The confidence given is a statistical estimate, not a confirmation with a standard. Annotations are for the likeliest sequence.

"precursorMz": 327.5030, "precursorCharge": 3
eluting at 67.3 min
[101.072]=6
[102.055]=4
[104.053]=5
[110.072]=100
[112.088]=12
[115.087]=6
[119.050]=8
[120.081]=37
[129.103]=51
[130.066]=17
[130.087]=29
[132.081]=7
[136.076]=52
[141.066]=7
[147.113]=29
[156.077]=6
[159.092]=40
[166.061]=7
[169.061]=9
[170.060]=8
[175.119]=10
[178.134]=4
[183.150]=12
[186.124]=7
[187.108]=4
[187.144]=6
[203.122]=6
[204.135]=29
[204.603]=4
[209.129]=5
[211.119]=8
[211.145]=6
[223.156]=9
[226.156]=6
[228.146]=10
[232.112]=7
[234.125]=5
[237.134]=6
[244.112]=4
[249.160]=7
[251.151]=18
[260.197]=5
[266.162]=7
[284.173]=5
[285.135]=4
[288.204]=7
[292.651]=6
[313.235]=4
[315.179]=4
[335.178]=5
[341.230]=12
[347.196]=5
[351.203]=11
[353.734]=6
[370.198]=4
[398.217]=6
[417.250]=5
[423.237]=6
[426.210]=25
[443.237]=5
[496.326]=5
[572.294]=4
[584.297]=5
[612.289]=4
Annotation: a1 102.055 | imm. R-NH3 112.088 | imm. F 120.081 | y1-H2O 129.103 | y1-NH3 130.087 | y1 147.113 | imm. W 159.092 | b2-H2O 169.061 | y2-H2O 186.124 | y2-NH3 187.108 | y2 204.135 | int GTR 315.179 | y5++ 347.196 | y3 351.203 | b4-H2O 426.210 | b5-H2O 612.289
Best candidate: EGTRWFGK (confidence 0.99)
Monoisotopic mass: 979.4876 Da
Share of listed intensity explained: 40%
Bonds covered: 4 of 7
Source protein: Ubiquitin-fold modifier-conjugating enzyme 1 (UFC1, Q9Y3C8)
Protein positions: 61-68
Precursor neutral mass: 979.487 Da
Residues whose order the peaks leave open: E1-T3, R4-W5

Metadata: Species: Homo sapiens. Sample conditions: material: cells; extract: HLA class I bound peptides (immunoprecipitation); fraction: SCX fraction 3. Method used for fragmentation: HCD.